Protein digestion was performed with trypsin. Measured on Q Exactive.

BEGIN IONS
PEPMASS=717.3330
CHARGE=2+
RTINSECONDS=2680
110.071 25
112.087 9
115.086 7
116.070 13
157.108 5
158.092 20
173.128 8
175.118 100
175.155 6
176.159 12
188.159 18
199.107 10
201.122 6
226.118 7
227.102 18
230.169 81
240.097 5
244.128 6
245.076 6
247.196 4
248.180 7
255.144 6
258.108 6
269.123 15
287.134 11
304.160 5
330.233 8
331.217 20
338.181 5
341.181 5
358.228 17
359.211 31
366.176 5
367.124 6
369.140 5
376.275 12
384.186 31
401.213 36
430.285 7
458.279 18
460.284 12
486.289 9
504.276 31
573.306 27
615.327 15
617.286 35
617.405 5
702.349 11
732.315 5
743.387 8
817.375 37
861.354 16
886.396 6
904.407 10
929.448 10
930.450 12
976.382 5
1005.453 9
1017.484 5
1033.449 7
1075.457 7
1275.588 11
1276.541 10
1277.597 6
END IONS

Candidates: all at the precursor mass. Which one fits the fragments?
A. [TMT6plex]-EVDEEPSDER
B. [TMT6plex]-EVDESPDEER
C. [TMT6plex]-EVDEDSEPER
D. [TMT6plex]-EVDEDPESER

[TMT6plex]-EVDEDSEPER, listed as C. Looking at matched b and y ions, we get 10 for A, 10 for B, 15 for C and 12 for D.

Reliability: very high
Ion assignments: 175.118 [y1], 230.169 [tag ion], 817.375 [b5], 401.213 [y3], 617.286 [y5], 359.211 [b1], 384.186 [y3-NH3], 573.306 [b3], 331.217 [a1], 158.092 [y1-NH3], 458.279 [b2], 227.102 [internal-EP], 861.354 [y7], 287.134 [y2-NH3], 702.349 [b4], 199.107 [internal-EP-CO], 904.407 [b6], 1005.453 [a7], 112.087 [Imm-R-NH3], 1033.449 [b7], 1075.457 [y9], 430.285 [a2], 245.076 [internal-DE], 886.396 [b6-H2O], 157.108 [y1-H2O], 732.315 [y6], 976.382 [y8], 304.160 [y2]